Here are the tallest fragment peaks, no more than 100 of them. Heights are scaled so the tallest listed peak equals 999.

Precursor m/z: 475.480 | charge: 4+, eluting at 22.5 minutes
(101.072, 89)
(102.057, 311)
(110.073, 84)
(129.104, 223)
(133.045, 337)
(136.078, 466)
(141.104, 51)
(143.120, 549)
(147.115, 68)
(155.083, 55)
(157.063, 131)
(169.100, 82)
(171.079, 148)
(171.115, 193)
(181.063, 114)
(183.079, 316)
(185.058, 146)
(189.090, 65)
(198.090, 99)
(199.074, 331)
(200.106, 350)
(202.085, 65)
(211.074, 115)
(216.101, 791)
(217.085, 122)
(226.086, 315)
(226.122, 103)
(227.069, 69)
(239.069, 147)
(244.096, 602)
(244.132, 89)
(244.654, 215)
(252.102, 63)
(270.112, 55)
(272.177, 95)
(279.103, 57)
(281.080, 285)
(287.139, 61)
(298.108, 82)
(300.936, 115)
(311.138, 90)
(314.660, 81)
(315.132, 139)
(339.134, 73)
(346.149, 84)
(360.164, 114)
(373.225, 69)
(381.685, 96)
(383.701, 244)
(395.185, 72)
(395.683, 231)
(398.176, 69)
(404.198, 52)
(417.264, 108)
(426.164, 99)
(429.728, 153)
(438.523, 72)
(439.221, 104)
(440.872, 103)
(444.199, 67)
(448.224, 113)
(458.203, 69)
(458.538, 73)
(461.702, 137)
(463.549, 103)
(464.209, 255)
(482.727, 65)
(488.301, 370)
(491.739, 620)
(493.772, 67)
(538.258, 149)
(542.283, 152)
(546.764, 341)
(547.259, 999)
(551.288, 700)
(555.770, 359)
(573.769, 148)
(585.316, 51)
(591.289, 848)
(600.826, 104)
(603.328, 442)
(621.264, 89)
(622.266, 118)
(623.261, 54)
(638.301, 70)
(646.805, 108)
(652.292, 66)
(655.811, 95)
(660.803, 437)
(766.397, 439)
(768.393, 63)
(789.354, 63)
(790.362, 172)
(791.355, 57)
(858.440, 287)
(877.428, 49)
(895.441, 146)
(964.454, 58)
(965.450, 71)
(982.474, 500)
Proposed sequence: DMLQTEAQSEYDANRK - good, 90%
Modified residues: none
Theoretical neutral mass: 1897.8476 Da
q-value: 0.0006
From protein: Peptide chain release factor 1 (prfA, A0A2R7ZYJ0)
Species: Carnobacterium divergens
Explained peaks:
m/z 101.072: Imm-Q
m/z 102.057: Imm-E
m/z 129.104: y1-H2O
m/z 136.078: Imm-Y
m/z 147.115: y1
m/z 244.654: y4++
m/z 287.139: internal AQS
m/z 360.164: b3
m/z 383.701: y6++
m/z 417.264: y3
m/z 439.221: y7-H2O++
m/z 448.224: y7++
m/z 488.301: y4
m/z 491.739: y8++
m/z 546.764: y9-H2O++
m/z 547.259: y9-NH3++
m/z 555.770: y9++
m/z 585.316: y5-H2O
m/z 591.289: y10++
m/z 603.328: y5
m/z 646.805: y11-H2O++
m/z 655.811: y11++
m/z 766.397: y6
m/z 789.354: b7
m/z 877.428: y7-H2O
m/z 895.441: y7
m/z 964.454: y8-H2O
m/z 965.450: y8-NH3
m/z 982.474: y8

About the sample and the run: Sample details: material: bacterial cells; medium: meat simulation medium; time: exponential growth phase. Digestion of the proteins employed trypsin. MS instrument: Q Exactive HF-X | fragmentation: HCD.